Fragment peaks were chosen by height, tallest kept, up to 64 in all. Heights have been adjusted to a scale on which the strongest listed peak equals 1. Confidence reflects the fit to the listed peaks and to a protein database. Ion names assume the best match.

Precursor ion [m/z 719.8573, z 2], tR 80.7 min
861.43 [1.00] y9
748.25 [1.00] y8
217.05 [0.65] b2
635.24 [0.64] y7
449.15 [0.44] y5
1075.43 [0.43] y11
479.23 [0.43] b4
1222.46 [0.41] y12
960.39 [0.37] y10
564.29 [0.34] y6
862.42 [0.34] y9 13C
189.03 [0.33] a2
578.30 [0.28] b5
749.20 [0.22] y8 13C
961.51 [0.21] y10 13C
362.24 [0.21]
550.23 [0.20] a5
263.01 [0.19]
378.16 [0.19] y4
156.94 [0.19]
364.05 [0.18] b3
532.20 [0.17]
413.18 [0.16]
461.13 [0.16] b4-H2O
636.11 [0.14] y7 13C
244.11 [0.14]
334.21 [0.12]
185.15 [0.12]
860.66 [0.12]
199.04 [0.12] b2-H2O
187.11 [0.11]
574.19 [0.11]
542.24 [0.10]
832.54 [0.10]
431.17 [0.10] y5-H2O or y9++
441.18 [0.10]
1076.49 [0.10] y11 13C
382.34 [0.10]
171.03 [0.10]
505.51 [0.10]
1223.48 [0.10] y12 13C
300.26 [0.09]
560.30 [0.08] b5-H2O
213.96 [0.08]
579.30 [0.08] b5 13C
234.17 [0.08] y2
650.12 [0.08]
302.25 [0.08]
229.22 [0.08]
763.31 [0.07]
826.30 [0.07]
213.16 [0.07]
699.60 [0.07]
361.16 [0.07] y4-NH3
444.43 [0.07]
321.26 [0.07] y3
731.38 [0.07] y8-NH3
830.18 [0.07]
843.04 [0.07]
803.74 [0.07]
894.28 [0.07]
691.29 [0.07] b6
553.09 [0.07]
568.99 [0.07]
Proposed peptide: SEFDVILADAGSSK
Certainty: near certain
Elemental formula: C62H99N15O24 | Theoretical neutral mass: 1437.6987 Da | Cleavages seen: 11 of 13 | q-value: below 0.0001 | Protein match: Large ribosomal subunit protein bL12 (rplL, D6GQ77) | Position in protein: 54-67 | Measured neutral mass: 1437.700 Da | Order not fixed by the main ion series: S1-E2, S13-K14

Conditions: The sample comes from Filifactor alocis. The protein sample was treated with trypsin for digestion. The instrument in this experiment was Orbitrap Fusion; ions were fragmented by HCD. MS2 resolution: low (0.5 m/z tolerance).